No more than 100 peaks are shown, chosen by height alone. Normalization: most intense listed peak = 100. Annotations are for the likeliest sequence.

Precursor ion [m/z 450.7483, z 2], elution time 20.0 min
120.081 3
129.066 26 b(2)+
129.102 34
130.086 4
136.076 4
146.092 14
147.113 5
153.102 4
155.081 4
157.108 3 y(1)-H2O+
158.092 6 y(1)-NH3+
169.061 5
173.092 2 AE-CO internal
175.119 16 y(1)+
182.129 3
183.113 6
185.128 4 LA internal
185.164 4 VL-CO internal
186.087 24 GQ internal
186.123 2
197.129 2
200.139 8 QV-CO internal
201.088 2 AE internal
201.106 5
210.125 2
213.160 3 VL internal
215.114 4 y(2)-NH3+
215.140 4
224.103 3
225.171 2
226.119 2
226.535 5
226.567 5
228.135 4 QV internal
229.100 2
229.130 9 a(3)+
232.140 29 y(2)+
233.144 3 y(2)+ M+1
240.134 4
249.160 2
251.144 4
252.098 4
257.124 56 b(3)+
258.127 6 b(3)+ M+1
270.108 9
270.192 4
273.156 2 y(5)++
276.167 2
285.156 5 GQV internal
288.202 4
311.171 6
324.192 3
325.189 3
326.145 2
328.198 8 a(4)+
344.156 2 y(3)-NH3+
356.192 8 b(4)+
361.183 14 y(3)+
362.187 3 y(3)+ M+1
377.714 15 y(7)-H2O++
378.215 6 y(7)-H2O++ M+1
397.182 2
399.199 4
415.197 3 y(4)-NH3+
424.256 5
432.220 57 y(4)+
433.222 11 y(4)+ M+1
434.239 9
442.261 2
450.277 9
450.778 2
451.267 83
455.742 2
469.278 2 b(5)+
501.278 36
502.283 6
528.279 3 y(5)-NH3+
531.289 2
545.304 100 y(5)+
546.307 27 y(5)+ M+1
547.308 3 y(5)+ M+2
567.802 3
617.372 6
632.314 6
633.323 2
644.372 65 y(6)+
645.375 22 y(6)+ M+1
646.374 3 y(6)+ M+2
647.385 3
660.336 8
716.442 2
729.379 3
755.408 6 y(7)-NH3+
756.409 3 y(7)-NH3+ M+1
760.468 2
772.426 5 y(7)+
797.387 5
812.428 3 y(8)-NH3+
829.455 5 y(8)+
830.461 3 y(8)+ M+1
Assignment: AGQVLAEGR (99%)
Modified residues: none | Calculated monoisotopic mass: 899.4825 Da | Intensity explained: 62% | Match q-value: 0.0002 | Protein: Transcription termination/antitermination protein NusG (nusG, H9UCM8) | Protein's organism: Fervidobacterium pennivorans | Residues the ladder does not order: none

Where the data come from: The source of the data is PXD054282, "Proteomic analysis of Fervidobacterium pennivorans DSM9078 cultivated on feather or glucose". This one is from Fervidobacterium pennivorans DSM 9078. Recorded for this sample: strain: DSM 9078; genome: CP003260. Digestion enzyme: trypsin. MS instrument: Orbitrap Exploris 480.